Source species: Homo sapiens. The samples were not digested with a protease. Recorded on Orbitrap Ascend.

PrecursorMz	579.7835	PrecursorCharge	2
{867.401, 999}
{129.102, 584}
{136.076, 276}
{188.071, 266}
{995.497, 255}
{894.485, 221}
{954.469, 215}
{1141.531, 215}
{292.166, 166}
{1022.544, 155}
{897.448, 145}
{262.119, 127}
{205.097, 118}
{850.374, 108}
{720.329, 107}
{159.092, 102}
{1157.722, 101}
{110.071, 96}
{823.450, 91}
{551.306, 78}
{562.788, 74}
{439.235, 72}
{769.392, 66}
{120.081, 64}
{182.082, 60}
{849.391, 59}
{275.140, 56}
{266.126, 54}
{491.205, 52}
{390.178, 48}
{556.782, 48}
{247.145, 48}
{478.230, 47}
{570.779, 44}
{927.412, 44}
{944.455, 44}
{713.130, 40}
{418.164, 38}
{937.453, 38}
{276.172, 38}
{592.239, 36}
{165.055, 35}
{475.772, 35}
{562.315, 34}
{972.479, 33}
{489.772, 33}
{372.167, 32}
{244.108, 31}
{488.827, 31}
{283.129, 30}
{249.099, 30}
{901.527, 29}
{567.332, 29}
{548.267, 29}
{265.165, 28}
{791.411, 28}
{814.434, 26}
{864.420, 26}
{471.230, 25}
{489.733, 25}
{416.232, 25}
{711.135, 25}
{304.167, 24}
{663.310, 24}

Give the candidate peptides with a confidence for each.
YKFKSDQGW
ID confidence: 99%

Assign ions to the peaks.
120.081 [Imm-F]; 136.076 [Imm-Y]; 159.092 [Imm-W]; 205.097 [y1]; 244.108 [y2-H2O]; 262.119 [y2]; 275.140 [b2-NH3]; 276.172 [int(KF)]; 292.166 [b2]; 372.167 [y3-H2O]; 390.178 [y3]; 439.235 [b3]; 478.230 [int(FKSD)]; 489.733 [y8-NH3²⁺]; 567.332 [b4]; 570.779 [p-H2O²⁺]; 592.239 [y5]; 720.329 [y6]; 769.392 [b6]; 849.391 [y7-H2O]; 850.374 [y7-NH3]; 867.401 [y7]; 897.448 [b7]; 954.469 [b8]; 995.497 [y8]

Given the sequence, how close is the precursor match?
We calculate m/z 579.7826, so the error is +1.6 ppm.

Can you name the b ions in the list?
b2, b3, b4, b6, b7 and b8.

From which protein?
SWI/SNF complex subunit SMARCC2 (SMARCC2, Q8TAQ2), residues 98 to 106.